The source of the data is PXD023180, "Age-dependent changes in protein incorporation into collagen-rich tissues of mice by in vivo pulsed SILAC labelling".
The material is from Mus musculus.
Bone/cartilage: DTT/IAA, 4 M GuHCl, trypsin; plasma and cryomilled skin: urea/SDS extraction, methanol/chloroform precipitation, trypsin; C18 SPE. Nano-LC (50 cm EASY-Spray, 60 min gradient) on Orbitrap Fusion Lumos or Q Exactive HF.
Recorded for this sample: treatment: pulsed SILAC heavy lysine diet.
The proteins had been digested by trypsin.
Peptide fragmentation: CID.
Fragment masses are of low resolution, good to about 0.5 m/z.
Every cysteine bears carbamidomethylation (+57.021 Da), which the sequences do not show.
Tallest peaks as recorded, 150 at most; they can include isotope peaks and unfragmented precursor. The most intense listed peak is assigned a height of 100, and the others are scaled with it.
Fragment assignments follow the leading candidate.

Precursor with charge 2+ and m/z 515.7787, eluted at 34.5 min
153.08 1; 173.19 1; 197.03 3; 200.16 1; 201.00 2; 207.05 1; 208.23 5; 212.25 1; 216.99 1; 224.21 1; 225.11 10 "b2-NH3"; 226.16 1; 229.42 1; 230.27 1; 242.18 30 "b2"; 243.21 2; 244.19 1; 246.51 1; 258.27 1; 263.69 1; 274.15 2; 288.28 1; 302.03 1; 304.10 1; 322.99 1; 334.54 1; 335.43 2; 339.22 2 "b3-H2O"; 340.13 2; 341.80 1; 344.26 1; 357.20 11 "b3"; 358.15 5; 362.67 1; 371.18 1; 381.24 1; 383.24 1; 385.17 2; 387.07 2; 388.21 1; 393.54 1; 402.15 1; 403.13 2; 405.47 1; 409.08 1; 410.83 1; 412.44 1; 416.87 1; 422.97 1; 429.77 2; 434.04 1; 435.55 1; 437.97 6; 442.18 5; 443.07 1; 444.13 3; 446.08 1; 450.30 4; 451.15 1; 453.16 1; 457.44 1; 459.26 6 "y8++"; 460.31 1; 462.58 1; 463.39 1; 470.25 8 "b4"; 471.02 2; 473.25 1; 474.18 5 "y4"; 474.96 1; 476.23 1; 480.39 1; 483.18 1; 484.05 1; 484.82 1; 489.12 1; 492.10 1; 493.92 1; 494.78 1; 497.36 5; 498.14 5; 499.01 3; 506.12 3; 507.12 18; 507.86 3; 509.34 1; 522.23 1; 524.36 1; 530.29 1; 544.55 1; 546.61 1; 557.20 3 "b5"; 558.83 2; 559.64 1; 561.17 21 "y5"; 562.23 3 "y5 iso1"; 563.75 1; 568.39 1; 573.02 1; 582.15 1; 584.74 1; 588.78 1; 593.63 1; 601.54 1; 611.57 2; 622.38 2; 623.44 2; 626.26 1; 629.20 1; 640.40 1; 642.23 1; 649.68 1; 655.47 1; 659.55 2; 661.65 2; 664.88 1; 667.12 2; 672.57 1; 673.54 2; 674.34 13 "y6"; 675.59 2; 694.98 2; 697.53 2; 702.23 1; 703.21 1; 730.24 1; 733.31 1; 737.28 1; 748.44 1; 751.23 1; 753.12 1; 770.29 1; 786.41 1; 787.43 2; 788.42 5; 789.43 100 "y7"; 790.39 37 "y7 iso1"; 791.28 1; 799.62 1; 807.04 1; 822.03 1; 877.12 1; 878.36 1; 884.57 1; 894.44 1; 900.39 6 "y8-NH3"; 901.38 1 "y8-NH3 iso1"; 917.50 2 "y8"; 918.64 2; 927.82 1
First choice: LQDISSYAK[+6.0201] (high, 99%)
Chemical formula: C39[13C]6H73N11O16; Theoretical neutral mass: 1029.5438 Da; Precursor error: -0.9 ppm; Share of listed intensity explained: 56%; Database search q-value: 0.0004; Protein: Desmoplakin (Dsp, E9Q557); Protein's organism: Mus musculus